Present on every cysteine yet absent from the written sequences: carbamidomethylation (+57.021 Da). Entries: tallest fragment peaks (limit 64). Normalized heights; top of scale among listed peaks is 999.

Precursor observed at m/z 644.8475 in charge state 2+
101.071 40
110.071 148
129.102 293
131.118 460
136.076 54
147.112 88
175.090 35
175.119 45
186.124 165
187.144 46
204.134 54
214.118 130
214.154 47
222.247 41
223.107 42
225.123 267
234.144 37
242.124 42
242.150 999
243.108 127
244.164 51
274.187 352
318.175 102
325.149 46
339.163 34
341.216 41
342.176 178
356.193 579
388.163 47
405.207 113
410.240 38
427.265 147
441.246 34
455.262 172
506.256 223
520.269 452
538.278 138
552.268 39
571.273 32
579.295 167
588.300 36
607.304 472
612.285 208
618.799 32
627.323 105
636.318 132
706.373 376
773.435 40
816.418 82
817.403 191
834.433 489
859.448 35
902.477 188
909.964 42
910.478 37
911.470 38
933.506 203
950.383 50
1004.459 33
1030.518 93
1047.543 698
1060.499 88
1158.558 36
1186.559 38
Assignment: LQNVQVTTSNGK, 99%
Chemical formula: C53H93N17O20
Monoisotopic mass: 1287.6783 Da
Error: +1.7 ppm
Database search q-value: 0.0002
From protein: Apolipophorin (PSYICH_LOCUS3168, A0A9P0CET2)
Residues: 89-100
Neutral mass: 1287.680 Da
Residues whose order the peaks leave open: none
Fragment annotation:
101.071 40 imm(Q)
110.071 148 ?
129.102 293 y1-H2O
131.118 460 ?
136.076 54 ?
147.112 88 y1
175.090 35 ?
175.119 45 ?
186.124 165 y2-H2O
187.144 46 ?
204.134 54 y2
214.118 130 int NV
214.154 47 a2
222.247 41 ?
223.107 42 ?
225.123 267 b2-NH3
234.144 37 ?
242.124 42 ?
242.150 999 b2
243.108 127 int QN
244.164 51 ?
274.187 352 ?
318.175 102 y3
325.149 46 ?
339.163 34 b3-NH3
341.216 41 ?
342.176 178 int QNV
356.193 579 b3
388.163 47 ?
405.207 113 y4
410.240 38 ?
427.265 147 a4
441.246 34 int NVQV
455.262 172 b4
506.256 223 y5
520.269 452 ?
538.278 138 ?
552.268 39 ?
571.273 32 ?
579.295 167 y11-H2O++
588.300 36 y11++
607.304 472 y6
612.285 208 ?
618.799 32 ?
627.323 105 ?
636.318 132 ?
706.373 376 y7
773.435 40 ?
816.418 82 y8-H2O
817.403 191 y8-NH3
834.433 489 y8
859.448 35 ?
902.477 188 ?
909.964 42 ?
910.478 37 ?
911.470 38 ?
933.506 203 y9
950.383 50 ?
1004.459 33 ?
1030.518 93 y10-NH3
1047.543 698 y10
1060.499 88 ?
1158.558 36 ?
1186.559 38 ?

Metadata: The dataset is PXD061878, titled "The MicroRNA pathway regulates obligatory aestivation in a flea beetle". The origin of the sample is Psylliodes chrysocephalus. Digestion: trypsin. Fragmentation: HCD; instrument: Q Exactive.